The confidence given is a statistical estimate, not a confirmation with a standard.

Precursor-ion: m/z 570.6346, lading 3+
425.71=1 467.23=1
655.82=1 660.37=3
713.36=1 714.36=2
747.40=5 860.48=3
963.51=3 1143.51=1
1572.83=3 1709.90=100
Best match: HFELK[Carboxymethyl]HLSSGDLLR
Certainty: 35%
Observed mass: 1708.882 Da
Explained peaks:
* 660.37 = y6
* 747.40 = y7
* 860.48 = y8
* 1572.83 = y13
* 713.36 = b5
* 425.71 = b6^2
* 963.51 = b7
* 1709.90 = precursor

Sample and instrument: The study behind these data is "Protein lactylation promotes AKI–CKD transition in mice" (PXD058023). The analysed material came from Mus musculus. The sample: material: kidney. Digestion protease: trypsin. The instrument in this experiment was timsTOF Pro. Multiply charged fragments may be listed at their singly charged m/z, since the data were charge-deconvoluted.